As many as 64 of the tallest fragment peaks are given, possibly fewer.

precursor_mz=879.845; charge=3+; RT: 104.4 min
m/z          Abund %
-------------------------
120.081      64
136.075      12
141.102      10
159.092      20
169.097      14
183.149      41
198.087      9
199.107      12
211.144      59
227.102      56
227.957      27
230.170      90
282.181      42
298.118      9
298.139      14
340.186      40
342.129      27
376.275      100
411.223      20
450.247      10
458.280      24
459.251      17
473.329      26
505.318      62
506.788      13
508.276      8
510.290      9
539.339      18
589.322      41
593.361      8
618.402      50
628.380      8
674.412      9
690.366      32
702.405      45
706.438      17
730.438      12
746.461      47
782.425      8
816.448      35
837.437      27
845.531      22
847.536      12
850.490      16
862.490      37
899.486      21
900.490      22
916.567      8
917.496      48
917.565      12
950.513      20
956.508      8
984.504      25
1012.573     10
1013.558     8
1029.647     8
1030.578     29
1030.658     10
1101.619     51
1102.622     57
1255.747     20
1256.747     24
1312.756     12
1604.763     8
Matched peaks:
230.170 → whole tag
282.181 → int(LAP)
298.139 → int(APE)
340.186 → int(PEL)
376.275 → y1+
411.223 → int(LAPE)
458.280 → b2+
505.318 → y2+
508.276 → int(PLAPE)
510.290 → int(PELAV)
589.322 → b3+
618.402 → y3+
628.380 → y9++
674.412 → a4+
702.405 → b4+
746.461 → y4+
816.448 → b5+
845.531 → y5+
899.486 → b6-H2O+
900.490 → b6-H2O+ isotope
916.567 → y6+
917.496 → b6+
1012.573 → b7-H2O+
1013.558 → b7-NH3+
1029.647 → y7+
1030.578 → b7+
1030.658 → y7+ isotope
1101.619 → b8+
1102.622 → b8+ isotope
1255.747 → y9+
1256.747 → y9+ isotope
Possible identities:
1. [TMT6plex]-LDMINTLAPLAPELAVQLEK[TMT6plex] 0.99
Mods: a TMT 6/10/11-plex tag on the N-terminus and a TMT 6/10/11-plex tag on K20; Formula: C114[13C]8H207N25[15N]2O34S; Intensity explained: 59%; Bonds covered: 15 of 19; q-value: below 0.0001; Species: Drosophila melanogaster; Neutral mass: 2636.513 Da

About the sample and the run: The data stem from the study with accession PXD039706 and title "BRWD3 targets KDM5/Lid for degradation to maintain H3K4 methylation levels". The sample was sourced from Drosophila melanogaster. Experimental condition: material: embryos; time: 18-24 h after egg laying; extract: anti-HA immunoprecipitation; mixed conditions: BRWD3-HA IP and Oregon-R control IP, 3 replicates each. Proteolysis was carried out with trypsin. Spectra were acquired by HCD fragmentation; the instrument was Orbitrap Fusion.